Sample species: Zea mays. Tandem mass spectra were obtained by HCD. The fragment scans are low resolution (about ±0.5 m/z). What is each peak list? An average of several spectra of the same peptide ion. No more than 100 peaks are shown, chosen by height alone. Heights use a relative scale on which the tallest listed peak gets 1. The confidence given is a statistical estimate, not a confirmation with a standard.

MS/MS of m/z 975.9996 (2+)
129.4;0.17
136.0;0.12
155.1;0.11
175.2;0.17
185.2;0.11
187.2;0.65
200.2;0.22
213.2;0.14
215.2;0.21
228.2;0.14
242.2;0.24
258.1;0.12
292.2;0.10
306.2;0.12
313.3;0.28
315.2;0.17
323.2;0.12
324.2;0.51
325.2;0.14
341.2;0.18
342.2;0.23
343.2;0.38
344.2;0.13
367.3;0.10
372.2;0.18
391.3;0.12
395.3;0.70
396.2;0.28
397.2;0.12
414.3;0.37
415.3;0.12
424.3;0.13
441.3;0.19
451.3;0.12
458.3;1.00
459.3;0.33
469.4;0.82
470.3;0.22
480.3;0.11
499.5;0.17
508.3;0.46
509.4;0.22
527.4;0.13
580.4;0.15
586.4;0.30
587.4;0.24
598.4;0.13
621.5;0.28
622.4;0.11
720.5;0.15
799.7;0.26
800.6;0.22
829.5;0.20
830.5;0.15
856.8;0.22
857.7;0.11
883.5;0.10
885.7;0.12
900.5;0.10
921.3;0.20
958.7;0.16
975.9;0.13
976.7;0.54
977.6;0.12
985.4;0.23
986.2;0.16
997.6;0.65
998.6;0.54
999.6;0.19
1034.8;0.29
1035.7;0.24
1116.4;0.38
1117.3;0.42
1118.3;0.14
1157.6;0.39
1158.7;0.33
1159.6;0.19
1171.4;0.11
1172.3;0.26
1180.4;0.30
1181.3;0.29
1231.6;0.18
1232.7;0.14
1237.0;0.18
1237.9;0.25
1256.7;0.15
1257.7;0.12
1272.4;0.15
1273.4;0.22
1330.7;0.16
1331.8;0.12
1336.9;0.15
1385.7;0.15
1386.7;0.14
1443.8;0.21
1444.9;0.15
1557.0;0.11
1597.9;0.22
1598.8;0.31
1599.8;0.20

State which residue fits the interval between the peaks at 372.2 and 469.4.
The two peaks differ by 97.2; this matches proline (P), residue mass 97.1.

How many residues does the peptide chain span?
Peptide length = 19 residues.

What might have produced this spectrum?
  DAHAILVNSFDAVEPGPAK | firm

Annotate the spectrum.
315.2	y3
372.2	y4
469.4	y5
598.4	y6
883.5	y9
1231.6	y12
1330.7	y13
1443.8	y14
1557.0	y15
187.2	b2
324.2	b3
395.3	b4
508.3	b5
621.5	b6
720.5	b7
200.2	y2-H2O
451.3	y5-H2O
580.4	y6-H2O
306.2	b3-H2O
367.3	a4
480.3	a5
470.3	y5 M+1
622.4	b6 M+1
1232.7	y12 M+1
1331.8	y13 M+1
1444.9	y14 M+1

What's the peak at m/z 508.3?
At m/z 508.3: b5, corresponding to the first 5 residues (DAHAI), charge 1+.

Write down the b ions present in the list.
b2, b3, b4, b5, b6 and b7.

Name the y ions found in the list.
y3, y4, y5, y6, y9, y12, y13, y14 and y15.